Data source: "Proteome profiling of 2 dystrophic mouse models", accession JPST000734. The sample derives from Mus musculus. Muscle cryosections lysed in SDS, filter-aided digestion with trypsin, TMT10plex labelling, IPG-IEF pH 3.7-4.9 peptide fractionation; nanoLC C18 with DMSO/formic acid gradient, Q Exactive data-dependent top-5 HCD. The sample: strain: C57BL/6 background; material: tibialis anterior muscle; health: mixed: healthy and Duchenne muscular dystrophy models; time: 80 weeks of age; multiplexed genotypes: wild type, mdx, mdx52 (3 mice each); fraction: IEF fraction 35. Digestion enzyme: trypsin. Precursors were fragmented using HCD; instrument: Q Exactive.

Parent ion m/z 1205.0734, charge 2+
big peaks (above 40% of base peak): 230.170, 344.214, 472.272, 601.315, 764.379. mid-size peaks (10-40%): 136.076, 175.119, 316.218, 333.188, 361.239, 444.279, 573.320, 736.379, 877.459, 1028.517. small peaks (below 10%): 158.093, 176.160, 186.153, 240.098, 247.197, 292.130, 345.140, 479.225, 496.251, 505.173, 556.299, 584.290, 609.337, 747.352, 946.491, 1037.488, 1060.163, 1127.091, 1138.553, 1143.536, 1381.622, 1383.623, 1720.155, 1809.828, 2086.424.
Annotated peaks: {"y1": 175.119, "y3": 333.188, "y4": 496.251, "y5": 609.337, "y8": 1028.517, "y9": 1143.536, "b1": 344.214, "b2": 472.272, "b3": 601.315, "b4": 764.379, "b5": 877.459, "b6": 1037.488, "b9": 1381.622, "y1-NH3": 158.093, "y4-NH3": 479.225, "b3-NH3": 584.290, "b4-NH3": 747.352, "a1": 316.218, "a2": 444.279, "a3": 573.320, "a4": 736.379, "int(YQ)": 292.130, "int(TQD)": 345.140, "int(C(+57.02)TQD)": 505.173, "Y immonium": 136.076, "cleaved tag": 230.170}
Putative peptide: (+229.16)-NQEYIC(+57.02)TQDYQQLYGTR 0.99
Mods: a TMT 6/10/11-plex tag on the N-terminus and carbamidomethylation on C6 | Calculated mass: 2408.1270 Da | Intensity explained: 88% | Taxon: Mus musculus | Order not fixed by the main ion series: T7-Q8, Y10-Q12, G15-T16